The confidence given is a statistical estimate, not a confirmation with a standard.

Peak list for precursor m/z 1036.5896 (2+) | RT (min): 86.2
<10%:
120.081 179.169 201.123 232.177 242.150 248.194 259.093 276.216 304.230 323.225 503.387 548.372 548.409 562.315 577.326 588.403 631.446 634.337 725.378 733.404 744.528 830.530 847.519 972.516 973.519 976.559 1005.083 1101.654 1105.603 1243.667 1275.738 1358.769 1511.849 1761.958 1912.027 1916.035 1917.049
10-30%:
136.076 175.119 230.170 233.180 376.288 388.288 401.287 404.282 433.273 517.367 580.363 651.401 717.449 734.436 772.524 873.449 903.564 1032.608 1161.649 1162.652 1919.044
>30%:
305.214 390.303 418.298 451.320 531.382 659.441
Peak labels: 451.32 [y(1)+ +K[TMTpro]]; 580.36 [y(2)+ +E]; 651.40 [y(3)+ +A]; 418.30 [b(1)+ +[TMTpro]-L]; 531.38 [b(2)+ +I]; 659.44 [b(3)+ +Q]; 772.52 [b(4)+ +L]; 903.56 [b(5)+ +M]; 1032.61 [b(6)+ +E]; 1161.65 [b(7)+ +E]; 734.44 [y(4)-CH4SO+]; 847.52 [y(5)-CH4SO+]; 976.56 [y(6)-CH4SO+]; 1105.60 [y(7)-CH4SO+]; 390.30 [a(1)+]; 503.39 [a(2)+]; 631.45 [a(3)+]; 744.53 [a(4)+]; 242.15 [int IQ]; 259.09 [int EE]; 305.21 [intact tag]; 1162.65 [b(7)+ M+1]
Ranked matches:
1. [TMTpro]-LIQLMEEIM[Oxidation]AEK[TMTpro] (99%)
Elemental formula: C79[13C]14H160N16[15N]4O27S2; Calculated mass: 2071.1554 Da; Mass error: +4.4 ppm; Share of listed intensity explained: 59%; Bonds covered: 10 of 11; Protein: RNA helicase (Ddx17, A6HSS3); Location: 327-338; Species: Rattus norvegicus; Measured neutral mass: 2071.165 Da; Residues the ladder does not order: I8-M9

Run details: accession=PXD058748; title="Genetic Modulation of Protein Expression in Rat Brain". Species: Rattus norvegicus. The sample: material: whole brain. Protease used: trypsin. The measurements used Orbitrap Fusion as the mass spectrometer and HCD for fragmentation.